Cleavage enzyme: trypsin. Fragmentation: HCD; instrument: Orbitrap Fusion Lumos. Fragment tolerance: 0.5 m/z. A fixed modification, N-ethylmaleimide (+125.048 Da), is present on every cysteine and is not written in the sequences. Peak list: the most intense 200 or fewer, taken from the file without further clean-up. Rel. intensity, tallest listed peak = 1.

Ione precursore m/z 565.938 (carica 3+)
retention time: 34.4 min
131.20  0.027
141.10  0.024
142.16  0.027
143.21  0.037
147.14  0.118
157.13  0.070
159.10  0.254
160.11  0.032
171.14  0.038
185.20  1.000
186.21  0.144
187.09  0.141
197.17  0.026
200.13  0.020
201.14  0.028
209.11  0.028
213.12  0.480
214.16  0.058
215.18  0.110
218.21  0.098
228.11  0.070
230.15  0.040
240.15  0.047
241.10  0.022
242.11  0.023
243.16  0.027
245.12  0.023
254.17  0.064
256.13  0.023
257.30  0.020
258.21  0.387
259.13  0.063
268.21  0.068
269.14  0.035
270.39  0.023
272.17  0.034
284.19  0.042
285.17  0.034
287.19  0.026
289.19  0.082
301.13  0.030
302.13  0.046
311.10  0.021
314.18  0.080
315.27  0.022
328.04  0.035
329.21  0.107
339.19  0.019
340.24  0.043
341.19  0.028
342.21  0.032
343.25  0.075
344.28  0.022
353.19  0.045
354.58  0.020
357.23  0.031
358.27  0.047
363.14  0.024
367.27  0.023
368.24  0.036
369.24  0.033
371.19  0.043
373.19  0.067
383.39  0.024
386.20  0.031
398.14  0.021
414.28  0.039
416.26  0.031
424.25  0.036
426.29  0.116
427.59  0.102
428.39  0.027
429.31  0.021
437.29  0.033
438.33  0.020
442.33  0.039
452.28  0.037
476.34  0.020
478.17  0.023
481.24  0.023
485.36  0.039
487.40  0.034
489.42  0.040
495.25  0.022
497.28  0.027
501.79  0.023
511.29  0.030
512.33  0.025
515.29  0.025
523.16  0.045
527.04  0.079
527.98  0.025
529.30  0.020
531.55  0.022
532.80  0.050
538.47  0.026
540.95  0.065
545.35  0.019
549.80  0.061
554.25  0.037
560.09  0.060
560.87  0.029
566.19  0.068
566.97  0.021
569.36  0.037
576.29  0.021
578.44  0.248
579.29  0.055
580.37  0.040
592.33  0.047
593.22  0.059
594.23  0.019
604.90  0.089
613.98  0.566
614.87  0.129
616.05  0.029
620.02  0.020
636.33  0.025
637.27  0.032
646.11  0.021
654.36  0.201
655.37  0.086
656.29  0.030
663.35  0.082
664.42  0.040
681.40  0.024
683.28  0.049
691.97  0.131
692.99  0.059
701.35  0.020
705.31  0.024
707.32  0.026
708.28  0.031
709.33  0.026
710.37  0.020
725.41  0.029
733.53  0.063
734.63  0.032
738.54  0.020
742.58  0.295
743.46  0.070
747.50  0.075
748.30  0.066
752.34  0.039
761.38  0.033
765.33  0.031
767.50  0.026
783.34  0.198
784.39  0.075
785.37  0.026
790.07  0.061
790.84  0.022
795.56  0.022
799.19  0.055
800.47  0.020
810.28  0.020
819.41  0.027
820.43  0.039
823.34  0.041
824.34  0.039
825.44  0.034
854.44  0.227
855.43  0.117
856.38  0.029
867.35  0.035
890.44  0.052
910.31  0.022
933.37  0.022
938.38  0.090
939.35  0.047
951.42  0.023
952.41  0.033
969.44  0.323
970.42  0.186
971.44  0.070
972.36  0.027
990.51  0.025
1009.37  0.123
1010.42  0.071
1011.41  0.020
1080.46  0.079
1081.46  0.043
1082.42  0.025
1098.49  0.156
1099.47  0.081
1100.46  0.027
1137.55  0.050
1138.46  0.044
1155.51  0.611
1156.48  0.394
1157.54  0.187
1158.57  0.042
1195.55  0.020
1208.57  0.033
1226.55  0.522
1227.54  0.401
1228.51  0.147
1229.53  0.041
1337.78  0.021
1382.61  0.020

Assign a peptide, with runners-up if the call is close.
VLTGVAGEDAECHAAK, 99%

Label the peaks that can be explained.
  147.14 y1
  185.20 a2
  213.12 b2
  218.21 y2
  289.19 y3
  314.18 b3
  371.19 b4
  426.29 y4
  578.44 y10(2+)
  604.90 y11-H2O(2+)
  613.98 y11(2+)
  654.36 y5
  655.37 y5 M+1
  663.35 y12(2+)
  691.97 y13(2+)
  742.58 y14(2+)
  783.34 y6
  784.39 y6 M+1
  854.44 y7
  855.43 y7 M+1
  969.44 y8
  970.42 y8 M+1
  1098.49 y9
  1099.47 y9 M+1
  1155.51 y10
  1156.48 y10 M+1
  1226.55 y11
  1227.54 y11 M+1
  1382.61 y13